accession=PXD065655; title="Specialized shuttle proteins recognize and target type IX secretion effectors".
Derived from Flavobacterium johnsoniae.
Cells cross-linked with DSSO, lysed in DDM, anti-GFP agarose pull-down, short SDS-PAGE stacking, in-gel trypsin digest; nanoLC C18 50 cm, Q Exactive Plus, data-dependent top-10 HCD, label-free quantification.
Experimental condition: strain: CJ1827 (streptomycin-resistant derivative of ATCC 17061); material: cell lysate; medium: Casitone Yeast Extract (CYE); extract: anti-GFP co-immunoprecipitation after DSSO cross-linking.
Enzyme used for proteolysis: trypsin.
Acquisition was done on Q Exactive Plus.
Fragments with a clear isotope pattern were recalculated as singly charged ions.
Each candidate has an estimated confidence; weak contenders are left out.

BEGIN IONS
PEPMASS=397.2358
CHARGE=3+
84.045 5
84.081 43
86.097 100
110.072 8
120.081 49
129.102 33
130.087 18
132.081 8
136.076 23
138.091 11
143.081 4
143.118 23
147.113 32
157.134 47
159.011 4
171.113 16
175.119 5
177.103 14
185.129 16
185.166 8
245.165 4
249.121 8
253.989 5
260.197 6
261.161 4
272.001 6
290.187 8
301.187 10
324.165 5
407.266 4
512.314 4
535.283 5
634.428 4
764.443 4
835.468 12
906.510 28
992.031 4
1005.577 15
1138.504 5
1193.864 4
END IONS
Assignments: y(1)+ (147.113), y(2)+ (260.197), y(3)+ (407.266), y(7)+ (835.468), y(8)+ (906.510), y(9)+ (1005.577), b(2)+ (185.129), y(1)-H2O+ (129.102), y(1)-NH3+ (130.087), a(2)+ (157.134), int. AA (143.081), int. VA-CO (143.118), int. VA (171.113), int. FI (261.161), imm K-NH3 (84.081), imm L/I (86.097), imm F (120.081)
Hits:
- ALVAANKDFIK	near certain, 99%
Molecular formula: C55H92N14O15
Error: -0.9 ppm
Matched intensity: 73%
Bonds covered: 6 of 10
Protein match: D-alanyl-D-alanine dipeptidase (SAMN05444388_10271, A0A1M5IET4)
Location: 82-92
Species: Flavobacterium johnsoniae